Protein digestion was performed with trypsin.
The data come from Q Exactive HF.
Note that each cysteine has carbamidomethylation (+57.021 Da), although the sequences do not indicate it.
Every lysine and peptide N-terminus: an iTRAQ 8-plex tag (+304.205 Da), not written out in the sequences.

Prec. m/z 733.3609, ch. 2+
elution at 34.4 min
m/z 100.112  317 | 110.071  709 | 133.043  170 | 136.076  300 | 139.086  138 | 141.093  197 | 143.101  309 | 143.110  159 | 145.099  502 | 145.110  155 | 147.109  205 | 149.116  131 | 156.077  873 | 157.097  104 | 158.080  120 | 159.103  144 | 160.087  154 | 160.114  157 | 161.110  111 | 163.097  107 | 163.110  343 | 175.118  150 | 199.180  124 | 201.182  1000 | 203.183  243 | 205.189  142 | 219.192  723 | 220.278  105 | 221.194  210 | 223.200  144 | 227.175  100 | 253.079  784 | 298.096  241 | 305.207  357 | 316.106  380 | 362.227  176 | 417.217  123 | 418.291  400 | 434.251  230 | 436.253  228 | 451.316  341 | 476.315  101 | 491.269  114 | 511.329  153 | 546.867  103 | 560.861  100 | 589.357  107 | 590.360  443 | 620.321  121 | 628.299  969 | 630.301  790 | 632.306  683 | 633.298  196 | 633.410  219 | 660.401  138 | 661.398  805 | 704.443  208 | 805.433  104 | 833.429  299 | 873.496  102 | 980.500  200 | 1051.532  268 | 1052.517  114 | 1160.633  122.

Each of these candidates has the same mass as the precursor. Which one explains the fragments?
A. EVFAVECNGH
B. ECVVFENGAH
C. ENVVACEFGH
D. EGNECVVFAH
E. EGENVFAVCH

Option E, EGENVFAVCH.

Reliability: 0.99
Fragment ions: 110.071 imm(H); 133.043 imm(C(cam)); 156.077 y1; 298.096 y2-H2O; 316.106 y2; 434.251 b1; 491.269 b2; 620.321 b3; 805.433 a5; 833.429 b5; 980.500 b6; 1051.532 b7